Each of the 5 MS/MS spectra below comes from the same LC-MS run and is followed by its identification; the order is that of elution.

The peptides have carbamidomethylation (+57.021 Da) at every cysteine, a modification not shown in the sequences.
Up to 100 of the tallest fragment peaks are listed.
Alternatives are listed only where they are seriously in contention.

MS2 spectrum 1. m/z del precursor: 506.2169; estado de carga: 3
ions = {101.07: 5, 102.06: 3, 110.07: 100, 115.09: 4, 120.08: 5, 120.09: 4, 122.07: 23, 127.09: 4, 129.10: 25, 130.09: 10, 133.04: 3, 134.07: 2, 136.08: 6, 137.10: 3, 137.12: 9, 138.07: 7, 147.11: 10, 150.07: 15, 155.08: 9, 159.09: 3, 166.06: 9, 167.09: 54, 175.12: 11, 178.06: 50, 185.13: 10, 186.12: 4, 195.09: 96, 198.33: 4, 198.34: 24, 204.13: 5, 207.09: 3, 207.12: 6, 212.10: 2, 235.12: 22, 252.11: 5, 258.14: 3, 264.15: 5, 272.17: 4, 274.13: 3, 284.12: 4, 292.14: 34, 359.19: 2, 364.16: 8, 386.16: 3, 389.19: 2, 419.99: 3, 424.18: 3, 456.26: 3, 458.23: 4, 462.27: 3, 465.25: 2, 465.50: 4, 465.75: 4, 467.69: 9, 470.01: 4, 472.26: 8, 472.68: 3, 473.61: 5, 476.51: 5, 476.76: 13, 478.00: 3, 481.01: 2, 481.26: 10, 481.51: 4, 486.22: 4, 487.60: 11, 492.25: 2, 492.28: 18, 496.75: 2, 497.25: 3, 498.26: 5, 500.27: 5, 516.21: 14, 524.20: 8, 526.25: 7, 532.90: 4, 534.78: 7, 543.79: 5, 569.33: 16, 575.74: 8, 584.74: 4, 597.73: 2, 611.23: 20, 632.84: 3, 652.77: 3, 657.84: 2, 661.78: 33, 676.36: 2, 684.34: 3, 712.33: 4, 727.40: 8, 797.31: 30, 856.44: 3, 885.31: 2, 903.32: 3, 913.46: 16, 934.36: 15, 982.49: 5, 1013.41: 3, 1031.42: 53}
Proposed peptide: GHPGHPHWSCCGK
Assignment confidence: 99%
Modified residues: only the fixed ones; Formula: C64H89N23O17S2; Organism: Homo sapiens
Marked peaks: 110.07: H immonium, 195.09: b2, 167.09: a2, 1031.42: y8, 292.14: b3, 661.78: y11(2+), 797.31: y6, 129.10: y1-18, 235.12: int(HP), 611.23: y5, 934.36: y7, 516.21: y8(2+), 147.11: y1, 130.09: y1-17, 467.69: y7(2+), 155.08: int(PG), 524.20: y4, 364.16: y3, 575.74: y9-18(2+), 526.25: int(PGHPH), 207.12: int(HP-28), 204.13: y2, 264.15: a3, 584.74: y9(2+), 486.22: b5, 458.23: a5, 127.09: int(PG-28), 186.12: y2-18, 712.33: int(PGHPHW), 1013.41: y8-18, 274.13: b3-18, 652.77: y11-18(2+), 159.09: W immonium, 133.04: C(cam) immonium, 389.19: int(PGHP)

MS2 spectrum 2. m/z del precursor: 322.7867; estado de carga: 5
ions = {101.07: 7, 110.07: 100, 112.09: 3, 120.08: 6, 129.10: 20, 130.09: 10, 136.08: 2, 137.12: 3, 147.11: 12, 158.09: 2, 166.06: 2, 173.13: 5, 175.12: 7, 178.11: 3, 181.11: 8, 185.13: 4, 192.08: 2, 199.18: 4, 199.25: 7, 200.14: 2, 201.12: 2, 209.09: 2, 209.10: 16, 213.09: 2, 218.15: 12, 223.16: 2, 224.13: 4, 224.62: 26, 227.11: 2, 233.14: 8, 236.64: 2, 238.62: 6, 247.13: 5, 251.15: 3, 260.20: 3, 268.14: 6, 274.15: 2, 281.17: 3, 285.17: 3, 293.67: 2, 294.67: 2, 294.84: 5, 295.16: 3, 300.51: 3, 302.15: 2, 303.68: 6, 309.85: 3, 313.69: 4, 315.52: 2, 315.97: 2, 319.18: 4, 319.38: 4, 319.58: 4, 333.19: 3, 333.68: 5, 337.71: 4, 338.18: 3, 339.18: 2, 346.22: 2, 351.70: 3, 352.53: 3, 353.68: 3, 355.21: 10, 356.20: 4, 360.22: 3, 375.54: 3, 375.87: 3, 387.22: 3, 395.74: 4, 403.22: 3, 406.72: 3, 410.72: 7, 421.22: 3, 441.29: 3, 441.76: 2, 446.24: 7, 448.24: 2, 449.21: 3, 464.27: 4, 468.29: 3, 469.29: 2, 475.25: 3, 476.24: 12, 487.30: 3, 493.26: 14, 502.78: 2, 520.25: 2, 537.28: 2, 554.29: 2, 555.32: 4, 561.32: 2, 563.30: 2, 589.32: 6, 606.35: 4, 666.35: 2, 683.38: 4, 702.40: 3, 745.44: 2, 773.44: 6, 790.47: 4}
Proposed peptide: QRAHLIAHQSLHAK
Assignment confidence: 99%
Modified residues: none; Formula: C70H116N26O18; Organism: Homo sapiens
Marked peaks: 110.07: H immonium, 129.10: y1-18, 209.10: int(AH), 493.26: b4, 218.15: y2, 476.24: b4-17, 147.11: y1, 130.09: y1-17, 355.21: y3, 181.11: int(AH-28), 410.72: y7(2+), 101.07: a1, 446.24: y8(2+), 238.62: b4-17(2+), 773.44: b7-17, 589.32: b5-17, 303.68: b5(2+), 268.14: b2-17, 333.68: y6-17(2+), 247.13: b4(2+), 683.38: y6, 606.35: b5, 319.38: p-17(5+), 319.18: p-18(5+), 356.20: b3, 185.13: int(IA), 464.27: b8(2+), 790.47: b7, 319.58: p-17(5+)+i, 555.32: y5, 395.74: b7(2+), 295.16: b5-17(2+), 285.17: b2, 333.19: y6-18(2+), 178.11: y3(2+), 702.40: b6-17, 112.09: R-17 immonium, 360.22: b6(2+), 338.18: y3-17, 352.53: b9(3+), 351.70: b6-17(2+), 475.25: b4-18, 309.85: b8(3+), 468.29: y4, 251.15: int(HL), 387.22: b7-17(2+), 201.12: y2-17, 294.67: b5-18(2+), 563.30: b10-17(2+), 200.14: y2-18, 666.35: y6-17, 339.18: b3-17, 274.15: y7(3+), 223.16: int(HL-28), 502.78: y9(2+)

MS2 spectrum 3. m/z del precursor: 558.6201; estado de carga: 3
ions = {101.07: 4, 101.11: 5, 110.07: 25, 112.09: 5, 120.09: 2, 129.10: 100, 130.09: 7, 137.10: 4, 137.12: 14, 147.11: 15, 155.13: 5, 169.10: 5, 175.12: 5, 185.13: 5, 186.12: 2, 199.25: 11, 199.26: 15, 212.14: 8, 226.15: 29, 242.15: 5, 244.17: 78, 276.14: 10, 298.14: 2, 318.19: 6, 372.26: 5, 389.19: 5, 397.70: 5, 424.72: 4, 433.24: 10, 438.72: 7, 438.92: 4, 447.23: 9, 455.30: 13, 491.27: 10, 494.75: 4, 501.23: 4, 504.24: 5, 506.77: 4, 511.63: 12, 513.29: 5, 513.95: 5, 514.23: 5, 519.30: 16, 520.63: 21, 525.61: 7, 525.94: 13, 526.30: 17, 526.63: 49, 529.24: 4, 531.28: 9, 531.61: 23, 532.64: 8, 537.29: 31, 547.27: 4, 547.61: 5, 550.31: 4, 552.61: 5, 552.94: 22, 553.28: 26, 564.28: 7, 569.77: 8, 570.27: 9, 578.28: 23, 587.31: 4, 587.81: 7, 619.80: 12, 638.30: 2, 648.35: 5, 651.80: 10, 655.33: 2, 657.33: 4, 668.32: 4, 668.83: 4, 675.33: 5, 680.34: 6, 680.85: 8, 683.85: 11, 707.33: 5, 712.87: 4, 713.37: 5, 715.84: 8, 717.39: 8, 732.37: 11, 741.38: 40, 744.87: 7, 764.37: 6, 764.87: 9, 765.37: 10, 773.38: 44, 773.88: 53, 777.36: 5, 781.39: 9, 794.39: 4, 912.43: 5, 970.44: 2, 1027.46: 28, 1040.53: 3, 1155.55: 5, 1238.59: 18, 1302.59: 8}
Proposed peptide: KGEADRHVFDM[+15.9949]KPK
Assignment confidence: 99%
Modified residues: oxidation on M11; Formula: C72H116N22O22S; Organism: Homo sapiens
Marked peaks: 129.10: y1-18, 244.17: y2, 773.88: y13(2+)+i, 773.38: y13(2+), 741.38: y13-64(2+), 537.29: p-64(3+), 226.15: y2-18, 553.28: p-17(3+)+i, 110.07: H immonium, 578.28: b10(2+), 552.94: p-17(3+), 1238.59: b11-64, 519.30: y4, 147.11: y1, 455.30: y4-64, 765.37: b13(2+)+2i, 651.80: b11(2+), 570.27: b10-17(2+)+i, 781.39: y6, 447.23: b8(2+), 764.87: b13(2+)+i, 569.77: b10-17(2+), 715.84: b12(2+), 1302.59: b11, 680.85: y11(2+)+i, 717.39: y6-64, 130.09: y1-17, 438.72: b8-17(2+), 744.87: y12(2+), 764.37: b13(2+), 680.34: y11(2+), 552.61: p-18(3+), 777.36: b7-17, 112.09: R-17 immonium, 389.19: b7-17(2+), 397.70: b7(2+), 101.11: a1, 713.37: y12-64(2+)+i, 1155.55: b10, 707.33: b12-17(2+), 648.35: y11-64(2+), 372.26: y3, 169.10: b2-17, 657.33: b6, 712.87: y12-64(2+), 794.39: b7, 587.31: y9(2+), 501.23: b5, 1040.53: b9, 298.14: b3-17, 186.12: b2

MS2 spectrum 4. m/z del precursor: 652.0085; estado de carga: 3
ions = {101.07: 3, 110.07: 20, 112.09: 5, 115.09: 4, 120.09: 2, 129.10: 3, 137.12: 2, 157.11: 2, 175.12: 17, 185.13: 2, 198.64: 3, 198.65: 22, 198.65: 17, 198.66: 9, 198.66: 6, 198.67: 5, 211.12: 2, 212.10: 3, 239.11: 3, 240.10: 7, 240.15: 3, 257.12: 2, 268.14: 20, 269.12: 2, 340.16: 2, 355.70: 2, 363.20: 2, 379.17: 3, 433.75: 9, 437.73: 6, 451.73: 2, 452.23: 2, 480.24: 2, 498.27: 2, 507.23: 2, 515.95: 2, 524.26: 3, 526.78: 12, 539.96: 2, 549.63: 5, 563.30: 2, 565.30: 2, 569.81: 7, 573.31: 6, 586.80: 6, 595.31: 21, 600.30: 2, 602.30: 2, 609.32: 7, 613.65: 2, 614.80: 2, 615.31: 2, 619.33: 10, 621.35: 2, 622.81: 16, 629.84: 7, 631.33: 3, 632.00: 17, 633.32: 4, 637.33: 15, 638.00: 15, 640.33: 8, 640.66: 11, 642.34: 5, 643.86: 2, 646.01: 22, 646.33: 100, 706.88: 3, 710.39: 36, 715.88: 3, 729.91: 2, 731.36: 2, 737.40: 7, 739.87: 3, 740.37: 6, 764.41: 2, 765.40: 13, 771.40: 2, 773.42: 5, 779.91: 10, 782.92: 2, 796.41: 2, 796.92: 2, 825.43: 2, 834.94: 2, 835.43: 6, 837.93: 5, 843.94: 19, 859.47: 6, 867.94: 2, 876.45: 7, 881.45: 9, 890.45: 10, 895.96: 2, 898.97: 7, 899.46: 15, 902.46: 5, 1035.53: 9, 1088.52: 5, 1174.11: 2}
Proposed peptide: [-17.0265]-QRQQQLHGERPHLTSR
Assignment confidence: 99%
Modified residues: cyclisation to pyroglutamate on the N-terminus; Formula: C81H132N32O25; Organism: Homo sapiens
Marked peaks: 646.33: p-17(3+), 710.39: y6, 646.01: p-18(3+), 595.31: y10(2+), 268.14: b2, 110.07: H immonium, 843.94: y14(2+), 175.12: y1, 622.81: b10(2+), 765.40: b6, 526.78: y9(2+), 890.45: b15(2+), 779.91: y13(2+), 1035.53: y9-17, 433.75: y7(2+), 881.45: b15-18(2+), 737.40: a6, 586.80: y10-17(2+), 835.43: y14-17(2+), 1088.52: b9, 112.09: R-17 immonium, 902.46: b7, 837.93: b14-18(2+), 715.88: y12(2+), 524.26: b4, 379.17: b3-17, 706.88: y12-18(2+), 101.07: Q immonium, 739.87: b12(2+), 240.15: a2, 355.70: y6(2+), 363.20: y3, 257.12: int(QQ), 507.23: b4-17, 796.92: b13(2+)+i, 157.11: y1-18, 480.24: b8(2+), 452.23: b7(2+)+i, 771.40: y13-17(2+), 731.36: b12-17(2+), 451.73: b7(2+), 498.27: y8(2+), 796.41: b13(2+), 834.94: y14-18(2+)

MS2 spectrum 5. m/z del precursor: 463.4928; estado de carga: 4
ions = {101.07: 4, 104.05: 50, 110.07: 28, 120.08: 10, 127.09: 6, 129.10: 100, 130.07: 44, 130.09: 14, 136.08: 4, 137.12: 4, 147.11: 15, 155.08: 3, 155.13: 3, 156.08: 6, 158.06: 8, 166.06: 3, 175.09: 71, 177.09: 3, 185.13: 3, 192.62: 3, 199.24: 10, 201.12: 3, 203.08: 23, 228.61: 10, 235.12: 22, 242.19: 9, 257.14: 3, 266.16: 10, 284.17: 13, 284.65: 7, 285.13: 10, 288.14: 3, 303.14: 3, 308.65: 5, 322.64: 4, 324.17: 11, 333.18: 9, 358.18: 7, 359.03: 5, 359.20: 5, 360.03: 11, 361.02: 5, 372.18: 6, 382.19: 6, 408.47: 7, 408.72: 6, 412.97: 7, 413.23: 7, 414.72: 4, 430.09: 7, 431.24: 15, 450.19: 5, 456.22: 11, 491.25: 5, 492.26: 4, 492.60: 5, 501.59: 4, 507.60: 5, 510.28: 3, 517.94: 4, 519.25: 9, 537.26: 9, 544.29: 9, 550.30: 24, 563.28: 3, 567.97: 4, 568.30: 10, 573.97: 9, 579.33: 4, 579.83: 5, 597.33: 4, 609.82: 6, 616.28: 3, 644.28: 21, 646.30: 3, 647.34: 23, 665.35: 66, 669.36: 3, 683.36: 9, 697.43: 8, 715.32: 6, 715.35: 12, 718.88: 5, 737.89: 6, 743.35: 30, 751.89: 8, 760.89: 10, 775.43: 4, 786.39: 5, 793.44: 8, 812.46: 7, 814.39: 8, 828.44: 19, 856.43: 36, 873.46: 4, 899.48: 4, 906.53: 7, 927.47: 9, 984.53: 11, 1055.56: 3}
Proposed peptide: MAPSRN[+0.9840]GMVLKPHFHK
Assignment confidence: 99%
Modified residues: deamidation on N6; Formula: C82H131N25O20S2; Organism: Homo sapiens
Marked peaks: 129.10: y1-18, 175.09: a2, 665.35: y5, 104.05: M immonium, 110.07: H immonium, 550.30: y14(3+), 203.08: b2, 644.28: int(PSRN[+0.9840]GM), 147.11: y1, 431.24: y3, 130.09: y1-17, 284.17: y2, 456.22: int(PSRN[+0.9840]), 266.16: y2-18, 120.08: F immonium, 568.30: y4, 333.18: y5(2+), 573.97: y15(3+), 519.25: int(PHFH), 793.44: y6, 412.97: y14(4+), 413.23: y3-18, 906.53: y7, 382.19: int(PHF), 715.32: b7, 597.33: y10(2+), 517.94: y13(3+), 510.28: int(KPHF), 288.14: int(GMV)

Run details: The biological source of the sample is Homo sapiens. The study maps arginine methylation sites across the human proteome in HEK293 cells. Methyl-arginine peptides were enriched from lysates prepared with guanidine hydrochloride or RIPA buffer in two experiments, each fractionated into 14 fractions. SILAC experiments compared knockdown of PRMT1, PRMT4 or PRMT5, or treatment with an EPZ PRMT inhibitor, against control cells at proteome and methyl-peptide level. Conditions of this sample: strain: HEK293; material: cells; method: SILAC labelling; fraction: 03. Digest: trypsin. Method used for fragmentation: HCD.